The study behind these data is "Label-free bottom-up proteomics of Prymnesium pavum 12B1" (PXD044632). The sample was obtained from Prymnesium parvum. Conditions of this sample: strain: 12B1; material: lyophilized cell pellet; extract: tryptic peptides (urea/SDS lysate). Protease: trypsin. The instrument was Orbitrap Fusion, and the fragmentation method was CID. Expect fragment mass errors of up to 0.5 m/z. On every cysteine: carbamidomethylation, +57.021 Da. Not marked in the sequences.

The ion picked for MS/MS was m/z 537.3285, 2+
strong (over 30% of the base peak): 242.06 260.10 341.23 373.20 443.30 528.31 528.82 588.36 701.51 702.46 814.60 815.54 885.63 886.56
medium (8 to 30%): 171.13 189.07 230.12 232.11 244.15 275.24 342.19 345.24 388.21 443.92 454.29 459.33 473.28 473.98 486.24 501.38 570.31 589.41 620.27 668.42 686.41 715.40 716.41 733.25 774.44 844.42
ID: STALIEALKK (confidence 99%)
Molecular formula: C48H88N12O15
Calculated monoisotopic mass: 1072.6492 Da
Precursor error: -6.3 ppm
Matched intensity: 67%
Bond coverage: 7 of 9
From protein: DJ-1/PfpI domain-containing protein (AB1Y20_009206, A0AB34K010)
Location: 316-325
Observed mass: 1072.642 Da
Order not shown by the fragments: S1-T2
Marked peaks:
171.13 → b2-H2O
189.07 → b2
232.11 → a3
242.06 → b3-H2O
260.10 → b3
275.24 → y2
345.24 → a4
373.20 → b4
388.21 → y3
443.30 → y8++
459.33 → y4
486.24 → b5
528.31 → prec-H2O++
588.36 → y5
589.41 → y5 iso1
668.42 → b7-H2O
686.41 → b7
701.51 → y6
702.46 → y6 iso1
814.60 → y7
885.63 → y8